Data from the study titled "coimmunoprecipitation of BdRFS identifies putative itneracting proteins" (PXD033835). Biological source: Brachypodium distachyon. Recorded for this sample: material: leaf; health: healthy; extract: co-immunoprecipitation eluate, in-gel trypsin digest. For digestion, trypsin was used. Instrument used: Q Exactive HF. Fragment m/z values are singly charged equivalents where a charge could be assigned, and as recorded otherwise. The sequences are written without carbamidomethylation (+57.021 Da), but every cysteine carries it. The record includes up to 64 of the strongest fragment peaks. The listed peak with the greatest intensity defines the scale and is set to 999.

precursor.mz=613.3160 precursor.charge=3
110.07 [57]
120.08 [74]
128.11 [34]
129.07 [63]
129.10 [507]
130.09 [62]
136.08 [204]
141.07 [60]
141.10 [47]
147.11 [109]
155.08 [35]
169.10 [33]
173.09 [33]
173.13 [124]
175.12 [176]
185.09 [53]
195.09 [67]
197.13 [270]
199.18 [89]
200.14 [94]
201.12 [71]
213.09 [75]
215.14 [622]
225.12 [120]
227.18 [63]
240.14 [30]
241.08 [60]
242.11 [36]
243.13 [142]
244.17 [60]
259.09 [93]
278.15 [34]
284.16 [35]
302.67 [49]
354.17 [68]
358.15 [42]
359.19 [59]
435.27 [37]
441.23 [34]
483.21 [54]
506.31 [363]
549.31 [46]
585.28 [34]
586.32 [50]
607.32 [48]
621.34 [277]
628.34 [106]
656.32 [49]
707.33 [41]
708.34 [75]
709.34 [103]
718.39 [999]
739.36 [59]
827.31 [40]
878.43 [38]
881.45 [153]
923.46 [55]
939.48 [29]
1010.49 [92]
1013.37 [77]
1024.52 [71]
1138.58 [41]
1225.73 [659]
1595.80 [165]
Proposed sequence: ELEEAKKEYPDAFIR [near certain, 99%]
Monoisotopic mass: 1836.9258 Da
Precursor mass error: +0.2 ppm
Cleavages seen: 9 of 14
Taxon: Brachypodium distachyon
Precursor neutral mass: 1836.926 Da
Stretches of unproven order: E1-L2, E3-K6, F13-I14
Marked peaks:
110.07 [57] unknown
120.08 [74] immonium F
128.11 [34] unknown
129.07 [63] unknown
129.10 [507] unknown
130.09 [62] unknown
136.08 [204] immonium Y
141.07 [60] unknown
141.10 [47] unknown
147.11 [109] unknown
155.08 [35] unknown
169.10 [33] unknown
173.09 [33] unknown
173.13 [124] unknown
175.12 [176] y1
185.09 [53] internal PD-CO
195.09 [67] unknown
197.13 [270] unknown
199.18 [89] unknown
200.14 [94] internal AK
201.12 [71] unknown
213.09 [75] internal PD
215.14 [622] a2
225.12 [120] b2-H2O
227.18 [63] unknown
240.14 [30] unknown
241.08 [60] internal EE-H2O
242.11 [36] unknown
243.13 [142] b2
244.17 [60] unknown
259.09 [93] internal EE
278.15 [34] unknown
284.16 [35] unknown
302.67 [49] unknown
354.17 [68] b3-H2O
358.15 [42] unknown
359.19 [59] unknown
435.27 [37] y3
441.23 [34] y7^2
483.21 [54] b4-H2O
506.31 [363] y4
549.31 [46] internal KKEY
585.28 [34] unknown
586.32 [50] unknown
607.32 [48] p-H2O^3
621.34 [277] y5
628.34 [106] unknown
656.32 [49] unknown
707.33 [41] unknown
708.34 [75] unknown
709.34 [103] unknown
718.39 [999] y6
739.36 [59] unknown
827.31 [40] unknown
878.43 [38] unknown
881.45 [153] y7
923.46 [55] unknown
939.48 [29] b8-H2O
1010.49 [92] y8
1013.37 [77] unknown
1024.52 [71] unknown
1138.58 [41] y9
1225.73 [659] unknown
1595.80 [165] y13